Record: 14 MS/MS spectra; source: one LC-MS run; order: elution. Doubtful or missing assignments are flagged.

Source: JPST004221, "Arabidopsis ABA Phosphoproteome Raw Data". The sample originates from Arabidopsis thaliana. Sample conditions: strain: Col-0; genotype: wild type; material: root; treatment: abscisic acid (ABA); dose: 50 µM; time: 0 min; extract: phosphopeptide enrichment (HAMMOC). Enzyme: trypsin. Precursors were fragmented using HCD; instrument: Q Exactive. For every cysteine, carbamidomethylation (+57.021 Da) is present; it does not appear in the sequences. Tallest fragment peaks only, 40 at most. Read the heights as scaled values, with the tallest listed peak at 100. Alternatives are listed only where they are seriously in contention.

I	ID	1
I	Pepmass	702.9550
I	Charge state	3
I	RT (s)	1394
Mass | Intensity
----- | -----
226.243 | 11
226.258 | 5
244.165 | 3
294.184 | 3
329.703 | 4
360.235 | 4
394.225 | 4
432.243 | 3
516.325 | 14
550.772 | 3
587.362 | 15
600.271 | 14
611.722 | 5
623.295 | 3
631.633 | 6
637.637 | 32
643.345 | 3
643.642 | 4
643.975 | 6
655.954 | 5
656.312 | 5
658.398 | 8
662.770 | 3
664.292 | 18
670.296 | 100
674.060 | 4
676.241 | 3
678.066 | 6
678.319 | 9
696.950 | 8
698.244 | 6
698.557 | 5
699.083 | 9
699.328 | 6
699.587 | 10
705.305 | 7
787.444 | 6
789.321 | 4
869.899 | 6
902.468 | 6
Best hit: S[Phospho]GRTSEPNS[Phospho]EDEAAGVGKR, long shot, 35%; else SGRTS[Phospho]EPNS[Phospho]EDEAAGVGKR, long shot, 30%; else SGRT[Phospho]SEPNS[Phospho]EDEAAGVGKR, long shot, 25%
Assignments (top candidate): 670.296: precursor-H3PO4^3+, 587.362: y6, 600.271: b6-H3PO4, 516.325: y5, 658.398: y7, 696.950: precursor-H2O^3+, 705.305: y13^2+, 698.244: b6, 787.444: y8, 902.468: y9, 656.312: y13-H3PO4^2+, 611.722: b11-H3PO4^2+, 329.703: y7^2+, 360.235: y3, 394.225: y8^2+, 550.772: y11-H3PO4^2+, 294.184: y6^2+, 676.241: b12-H3PO4^2+

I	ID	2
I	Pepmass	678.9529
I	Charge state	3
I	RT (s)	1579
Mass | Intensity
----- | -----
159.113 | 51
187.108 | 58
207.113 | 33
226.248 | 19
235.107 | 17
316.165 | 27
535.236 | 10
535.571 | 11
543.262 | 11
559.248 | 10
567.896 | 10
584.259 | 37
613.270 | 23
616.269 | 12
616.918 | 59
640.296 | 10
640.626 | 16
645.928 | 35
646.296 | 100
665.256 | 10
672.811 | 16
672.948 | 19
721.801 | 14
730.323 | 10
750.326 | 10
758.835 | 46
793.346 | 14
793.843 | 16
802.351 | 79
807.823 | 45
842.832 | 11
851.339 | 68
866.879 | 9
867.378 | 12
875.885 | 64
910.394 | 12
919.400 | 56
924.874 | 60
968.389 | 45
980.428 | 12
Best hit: VSFSGDLNHSGS[Phospho]HSGSHSR, toss-up, 40%; else VSFSGDLNHS[Phospho]GSHSGSHSR, long shot, 30%; else VSFSGDLNHSGSHS[Phospho]GSHSR, long shot, 20%
Assignments (top candidate): 646.296: precursor-H3PO4^3+, 802.351: y16-H3PO4^2+, 851.339: y16^2+, 875.885: y17-H3PO4^2+, 924.874: y17^2+, 616.918: y17^3+, 187.108: b2, 919.400: y18-H3PO4^2+, 159.113: a2, 758.835: y15-H3PO4^2+, 807.823: y15^2+, 968.389: y18^2+, 645.928: y18^3+, 207.113: int SF-CO, 316.165: b3-H2O, 613.270: y6-NH3, 672.948: precursor-H2O^3+, 235.107: int SF, 672.811: y13-H3PO4^2+, 721.801: y13^2+, 616.269: y12-H3PO4^2+, 980.428: y10-H3PO4, 543.262: y5, 842.832: y16-NH3^2+, 665.256: y12^2+, 567.896: y16^3+, 559.248: y11-H3PO4^2+, 750.326: y7-NH3, 730.323: y14-H3PO4^2+

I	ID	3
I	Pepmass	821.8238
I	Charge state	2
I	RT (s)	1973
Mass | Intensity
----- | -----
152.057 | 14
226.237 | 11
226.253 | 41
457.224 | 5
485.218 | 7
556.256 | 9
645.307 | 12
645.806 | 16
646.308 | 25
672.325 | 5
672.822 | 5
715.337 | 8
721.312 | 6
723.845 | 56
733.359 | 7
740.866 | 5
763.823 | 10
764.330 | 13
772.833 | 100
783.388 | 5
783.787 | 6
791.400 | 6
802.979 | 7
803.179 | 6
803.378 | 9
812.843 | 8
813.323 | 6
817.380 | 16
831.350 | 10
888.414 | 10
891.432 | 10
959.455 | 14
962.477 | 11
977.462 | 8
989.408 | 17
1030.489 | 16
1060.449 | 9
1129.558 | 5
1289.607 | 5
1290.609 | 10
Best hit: MS[Phospho]GNLASAGSNS[Phospho]MKK, toss-up, 40%; else MS[Phospho]GNLASAGS[Phospho]NSMKK, long shot, 20%
Assignments (top candidate): 772.833: precursor-H3PO4^2+, 989.408: y9, 962.477: y10-H3PO4, 831.350: y7, 891.432: y9-H3PO4, 556.256: b6-H3PO4, 1060.449: y10, 485.218: b5-H3PO4, 733.359: y7-H3PO4, 813.323: precursor-NH3^2+
Probably mixed in: TVNEAVAAAPENSNTR/2 at m/z 822.40, with 817.380: y7, 888.414: y8, 959.455: y9, 1030.489: y10, 1129.558: y11

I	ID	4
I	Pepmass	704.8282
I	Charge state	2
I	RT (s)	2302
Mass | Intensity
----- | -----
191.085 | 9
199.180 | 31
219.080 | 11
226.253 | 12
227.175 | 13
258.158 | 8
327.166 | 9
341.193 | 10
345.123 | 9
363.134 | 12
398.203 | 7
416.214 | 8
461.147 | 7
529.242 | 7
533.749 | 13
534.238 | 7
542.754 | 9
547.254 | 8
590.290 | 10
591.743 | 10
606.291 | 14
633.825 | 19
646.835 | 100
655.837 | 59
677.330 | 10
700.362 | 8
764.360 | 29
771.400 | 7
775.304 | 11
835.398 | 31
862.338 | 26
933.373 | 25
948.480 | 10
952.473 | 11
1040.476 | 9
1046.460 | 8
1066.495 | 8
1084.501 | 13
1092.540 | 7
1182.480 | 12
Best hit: LLDSGESHITT[Phospho]R, likely, 65%; else LLDSGESHIT[Phospho]TR, long shot, 20%; else LLDSGES[Phospho]HITTR, long shot, 5%
Assignments (top candidate): 655.837: precursor-H3PO4^2+, 199.180: a2, 227.175: b2, 1084.501: y10-H3PO4, 1182.480: y10, 952.473: b9, 591.743: y10^2+, 542.754: y10-H3PO4^2+, 258.158: y2-H3PO4

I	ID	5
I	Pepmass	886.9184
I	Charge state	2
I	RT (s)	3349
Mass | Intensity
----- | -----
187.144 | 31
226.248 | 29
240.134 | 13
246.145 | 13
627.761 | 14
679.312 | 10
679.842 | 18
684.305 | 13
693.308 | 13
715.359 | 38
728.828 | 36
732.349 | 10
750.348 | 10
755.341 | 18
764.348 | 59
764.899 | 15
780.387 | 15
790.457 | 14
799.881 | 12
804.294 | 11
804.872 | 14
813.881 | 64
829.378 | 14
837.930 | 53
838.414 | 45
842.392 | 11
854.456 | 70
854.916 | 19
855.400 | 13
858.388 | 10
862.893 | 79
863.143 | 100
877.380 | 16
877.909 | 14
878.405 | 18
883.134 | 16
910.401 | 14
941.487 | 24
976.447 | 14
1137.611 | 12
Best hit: RSKS[Phospho]ELEGM[Oxidation]ASIAAVGA, toss-up, 40%; else RS[Phospho]KSELEGM[Oxidation]ASIAAVGA, long shot, 30%; else RSKSELEGM[Oxidation]AS[Phospho]IAAVGA, long shot, 20%
Assignments (top candidate): 813.881: b15^2+, 764.348: b14^2+, 837.930: precursor-H3PO4^2+, 715.359: b14-H3PO4^2+, 728.828: b13^2+, 854.916: precursor-CH4SO^2+, 878.405: precursor-NH3^2+, 679.842: b13-H3PO4^2+, 755.341: b14-H2O^2+, 764.899: b15-H3PO4^2+, 910.401: b7, 877.909: precursor-H2O^2+, 627.761: b11-H2O^2+, 804.872: b15-H2O^2+, 684.305: b12-H2O^2+, 693.308: b12^2+, 246.145: y3, 842.392: b16^2+

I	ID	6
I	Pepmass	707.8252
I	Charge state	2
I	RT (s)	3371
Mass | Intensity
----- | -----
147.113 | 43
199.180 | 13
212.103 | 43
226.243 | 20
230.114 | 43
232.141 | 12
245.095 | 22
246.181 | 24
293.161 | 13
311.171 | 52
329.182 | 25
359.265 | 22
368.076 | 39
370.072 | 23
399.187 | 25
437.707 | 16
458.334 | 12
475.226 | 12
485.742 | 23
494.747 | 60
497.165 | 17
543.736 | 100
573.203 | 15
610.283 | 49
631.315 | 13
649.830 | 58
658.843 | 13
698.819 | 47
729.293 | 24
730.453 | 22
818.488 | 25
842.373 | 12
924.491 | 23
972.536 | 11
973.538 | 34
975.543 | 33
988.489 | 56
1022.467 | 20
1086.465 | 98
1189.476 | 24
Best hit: QTVPM[Oxidation]LGVS[Phospho]SSGR, toss-up, 40%; else QTVPM[Oxidation]LGVSSS[Phospho]GR, long shot, 35%; else QTVPM[Oxidation]LGVSS[Phospho]SGR, long shot, 20%
Assignments (top candidate): 543.736: y10^2+, 1086.465: y10, 494.747: y10-H3PO4^2+, 988.489: y10-H3PO4, 311.171: b3-H2O, 698.819: precursor-H2O^2+, 230.114: b2, 212.103: b2-H2O, 329.182: b3, 729.293: y7, 245.095: int PM[Oxidation], 1022.467: y10-CH4SO, 573.203: y5, 631.315: y7-H3PO4, 842.373: y8, 475.226: y5-H3PO4, 232.141: y2

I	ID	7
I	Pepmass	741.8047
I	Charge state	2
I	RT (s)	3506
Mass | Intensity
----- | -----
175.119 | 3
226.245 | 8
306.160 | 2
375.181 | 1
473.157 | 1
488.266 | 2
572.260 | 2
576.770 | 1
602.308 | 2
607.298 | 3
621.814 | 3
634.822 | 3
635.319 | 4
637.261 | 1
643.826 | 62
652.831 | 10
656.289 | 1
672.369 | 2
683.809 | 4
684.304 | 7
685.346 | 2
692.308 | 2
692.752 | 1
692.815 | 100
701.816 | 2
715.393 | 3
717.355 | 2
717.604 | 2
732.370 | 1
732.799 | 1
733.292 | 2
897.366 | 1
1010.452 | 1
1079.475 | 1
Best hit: TMRNS[Phospho]LNIS[Phospho]MR, very likely, 90%; else T[Phospho]MRNSLNIS[Phospho]MR, long shot, 5%
Assignments (top candidate): 692.815: precursor-H3PO4^2+, 175.119: y1, 715.393: y6-H3PO4, 306.160: y2, 572.260: b5-H3PO4, 488.266: y4-H3PO4, 602.308: y5-H3PO4, 685.346: b6-H3PO4, 733.292: precursor-NH3^2+, 576.770: y9-H3PO4^2+, 375.181: y3-H3PO4, 1010.452: b8, 732.799: precursor-H2O^2+, 1079.475: b9-H3PO4, 473.157: y3, 897.366: b7

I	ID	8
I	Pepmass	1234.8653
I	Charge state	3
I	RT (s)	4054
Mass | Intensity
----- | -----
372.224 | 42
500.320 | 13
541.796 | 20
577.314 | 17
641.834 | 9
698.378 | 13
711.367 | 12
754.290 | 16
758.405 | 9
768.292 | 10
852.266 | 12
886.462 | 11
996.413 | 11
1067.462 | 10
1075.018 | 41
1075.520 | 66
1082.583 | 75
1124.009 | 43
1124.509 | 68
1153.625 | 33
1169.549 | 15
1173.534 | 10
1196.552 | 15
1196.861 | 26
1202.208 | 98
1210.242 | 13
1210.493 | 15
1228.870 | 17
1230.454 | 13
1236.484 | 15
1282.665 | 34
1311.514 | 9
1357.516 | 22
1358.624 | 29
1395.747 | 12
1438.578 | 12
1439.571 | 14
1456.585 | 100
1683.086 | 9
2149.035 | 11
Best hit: KT[Phospho]GGNTETETEEVPEAS[Phospho]EEEIEAPVQEEKPQK, toss-up, 50%; else KTGGNT[Phospho]ETETEEVPEAS[Phospho]EEEIEAPVQEEKPQK, long shot, 25%; else KTGGNTET[Phospho]ETEEVPEAS[Phospho]EEEIEAPVQEEKPQK, long shot, 5%
Assignments (top candidate): 1456.585: b13, 1202.208: precursor-H3PO4^3+, 1082.583: y9, 1124.509: y19^2+ M+1, 1075.520: y19-H3PO4^2+ M+1, 1124.009: y19^2+, 372.224: y3, 1075.018: y19-H3PO4^2+, 1282.665: y11, 1153.625: y10, 1357.516: b12, 541.796: y9^2+, 1228.870: precursor-H2O^3+, 577.314: y10^2+, 1439.571: b13-H2O M+1, 500.320: y4, 698.378: y12^2+, 711.367: int PVQEEK, 1438.578: b13-H2O, 1395.747: y12, 886.462: y7, 2149.035: y19-H3PO4, 1173.534: y20^2+, 768.292: b7, 641.834: y11^2+, 758.405: y6

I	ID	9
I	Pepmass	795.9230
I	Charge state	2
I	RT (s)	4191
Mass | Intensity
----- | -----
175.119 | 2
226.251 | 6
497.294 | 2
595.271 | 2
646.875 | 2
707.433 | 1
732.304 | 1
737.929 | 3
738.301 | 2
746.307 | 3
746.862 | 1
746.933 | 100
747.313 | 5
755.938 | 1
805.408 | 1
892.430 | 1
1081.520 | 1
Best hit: LSSQGLLSPIPS[Phospho]RR, very likely, 90%
Assignments: 746.933: precursor-H3PO4^2+, 175.119: y1, 595.271: y4, 497.294: y4-H3PO4, 646.875: y12-H3PO4^2+, 805.408: y6, 892.430: y7, 707.433: y6-H3PO4

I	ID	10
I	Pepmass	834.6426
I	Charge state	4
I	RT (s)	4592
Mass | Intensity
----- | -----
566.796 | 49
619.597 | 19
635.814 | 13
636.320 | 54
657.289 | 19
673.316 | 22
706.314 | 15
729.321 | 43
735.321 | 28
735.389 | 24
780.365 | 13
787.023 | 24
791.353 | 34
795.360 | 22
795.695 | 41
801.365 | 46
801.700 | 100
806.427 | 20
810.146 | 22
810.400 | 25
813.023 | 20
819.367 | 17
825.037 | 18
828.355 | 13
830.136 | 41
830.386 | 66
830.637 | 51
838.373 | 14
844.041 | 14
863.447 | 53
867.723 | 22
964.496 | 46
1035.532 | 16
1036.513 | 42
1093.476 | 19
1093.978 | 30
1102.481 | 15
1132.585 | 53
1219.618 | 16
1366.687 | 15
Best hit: KTDGSTT[Phospho]PAYAHGQHHSIFSPATGAVSDSSLK, long shot, 35%; else KTDGS[Phospho]TTPAYAHGQHHSIFSPATGAVSDSSLK, long shot, 25%; else KTDGST[Phospho]TPAYAHGQHHSIFSPATGAVSDSSLK, long shot, 10%; else KT[Phospho]DGSTTPAYAHGQHHSIFSPATGAVSDSSLK, long shot, 10%
Assignments (top candidate): 830.386: precursor-NH3^4+, 636.320: y6, 863.447: y9, 1132.585: y12, 830.637: precursor-NH3^4+ M+1, 566.796: y12^2+, 964.496: y10, 830.136: precursor-H2O^4+, 791.353: b22^3+, 1093.978: b20-NH3^2+, 735.321: b20^3+, 810.400: precursor-H3PO4^4+ M+1, 735.389: y7, 673.316: b7-H3PO4, 810.146: precursor-H3PO4^4+, 867.723: b25^3+, 806.427: y8, 619.597: b17^3+, 1093.476: b20-H2O^2+, 657.289: b18^3+, 825.037: b23^3+, 1035.532: y11, 1219.618: y13, 1102.481: b20^2+, 1366.687: y14, 706.314: b19^3+, 844.041: b24^3+

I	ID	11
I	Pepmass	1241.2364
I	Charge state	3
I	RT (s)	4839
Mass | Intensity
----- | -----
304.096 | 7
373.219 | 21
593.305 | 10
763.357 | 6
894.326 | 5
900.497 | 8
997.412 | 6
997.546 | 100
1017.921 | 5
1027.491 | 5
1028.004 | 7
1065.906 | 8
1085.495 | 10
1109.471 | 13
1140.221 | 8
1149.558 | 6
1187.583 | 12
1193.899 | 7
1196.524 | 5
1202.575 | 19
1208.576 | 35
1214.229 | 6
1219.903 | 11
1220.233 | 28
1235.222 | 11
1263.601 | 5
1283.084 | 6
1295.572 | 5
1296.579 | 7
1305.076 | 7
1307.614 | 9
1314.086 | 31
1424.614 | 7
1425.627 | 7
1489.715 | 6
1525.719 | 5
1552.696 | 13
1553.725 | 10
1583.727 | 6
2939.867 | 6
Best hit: [Acetyl]-M[Oxidation]NPSEQNHLSVEKPSQTSSGPYTS[Phospho]PPPIGYPTR, very likely, 85%
Assignments: 997.546: y9, 1208.576: precursor-H3PO4^3+, 1314.086: b24-H3PO4^2+, 1220.233: precursor-CH4SO^3+ M+1, 373.219: y3, 1552.696: b13, 1109.471: b9, 1219.903: precursor-CH4SO^3+, 1235.222: precursor-H2O^3+, 1085.495: y20^2+, 593.305: y5, 900.497: y8, 1296.579: b11 M+1, 304.096: b2, 1425.627: b12 M+1, 1424.614: b12, 763.357: y13^2+, 1149.558: y21^2+, 1295.572: b11, 1525.719: y13, 1263.601: y23^2+

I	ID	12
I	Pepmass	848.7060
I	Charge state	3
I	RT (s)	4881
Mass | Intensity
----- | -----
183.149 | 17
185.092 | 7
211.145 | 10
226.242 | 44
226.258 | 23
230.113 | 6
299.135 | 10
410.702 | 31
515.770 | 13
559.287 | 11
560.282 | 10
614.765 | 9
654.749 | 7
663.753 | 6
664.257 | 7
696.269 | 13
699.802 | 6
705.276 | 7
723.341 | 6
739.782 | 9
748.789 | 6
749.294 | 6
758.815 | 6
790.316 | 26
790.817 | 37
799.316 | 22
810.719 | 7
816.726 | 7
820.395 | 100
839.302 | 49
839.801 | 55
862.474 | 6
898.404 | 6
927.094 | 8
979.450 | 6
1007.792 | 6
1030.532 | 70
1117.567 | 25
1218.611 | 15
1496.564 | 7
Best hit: SAAS[Phospho]PSGPNFDNTTSPLPYSNSPR, likely, 75%; else SAASPS[Phospho]GPNFDNTTSPLPYSNSPR, long shot, 10%
Assignments (top candidate): 820.395: y7, 1030.532: y9, 410.702: y7^2+, 1117.567: y10, 183.149: int PL-CO, 1218.611: y11, 515.770: y9^2+, 559.287: y10^2+, 211.145: int PL, 299.135: b4-H3PO4, 560.282: y5, 185.092: int PS, 1496.564: b15-H2O, 230.113: b3, 898.404: b10-H3PO4, 723.341: y6

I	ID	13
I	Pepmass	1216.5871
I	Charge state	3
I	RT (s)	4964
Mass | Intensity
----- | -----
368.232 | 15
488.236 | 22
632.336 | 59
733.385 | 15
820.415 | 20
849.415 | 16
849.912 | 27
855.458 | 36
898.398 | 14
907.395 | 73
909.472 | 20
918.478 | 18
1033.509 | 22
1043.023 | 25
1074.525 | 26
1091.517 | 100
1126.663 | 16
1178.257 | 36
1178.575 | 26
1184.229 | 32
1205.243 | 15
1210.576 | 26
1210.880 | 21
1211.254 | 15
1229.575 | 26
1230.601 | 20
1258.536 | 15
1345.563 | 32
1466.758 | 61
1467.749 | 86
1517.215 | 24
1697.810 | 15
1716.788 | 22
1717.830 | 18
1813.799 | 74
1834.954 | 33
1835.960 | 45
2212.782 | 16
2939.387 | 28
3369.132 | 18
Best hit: SESALKPAAPIGNTEPGTLPSGAGVSS[Phospho]PSSSTPASTTR, toss-up, 60%; else SESALKPAAPIGNTEPGTLPSGAGVS[Phospho]SPSSSTPASTTR, long shot, 25%
Assignments (top candidate): 1467.749: b15 M+1, 1813.799: y19, 907.395: y19^2+, 1466.758: b15, 632.336: y6, 1835.960: b19 M+1, 855.458: b9, 1834.954: b19, 1345.563: y13, 1210.576: precursor-H2O^3+, 488.236: b5, 909.472: b19-NH3^2+, 820.415: y8, 368.232: int KPAA, 733.385: y7, 1258.536: y12, 898.398: y19-H2O^2+

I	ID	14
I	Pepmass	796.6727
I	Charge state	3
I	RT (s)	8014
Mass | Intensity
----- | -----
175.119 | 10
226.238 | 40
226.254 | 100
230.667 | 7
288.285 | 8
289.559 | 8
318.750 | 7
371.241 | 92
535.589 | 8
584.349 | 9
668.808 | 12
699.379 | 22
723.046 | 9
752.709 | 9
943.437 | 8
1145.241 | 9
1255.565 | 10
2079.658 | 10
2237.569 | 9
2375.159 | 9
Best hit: TGIWEYGDIQS[Phospho]DDEDNVPVR, likely, 75%; else T[Phospho]GIWEYGDIQSDDEDNVPVR, long shot, 10%; else TGIWEY[Phospho]GDIQSDDEDNVPVR, long shot, 5%
Assignments (top candidate): 371.241: y3, 699.379: y6, 175.119: y1, 1255.565: y11-H3PO4, 584.349: y5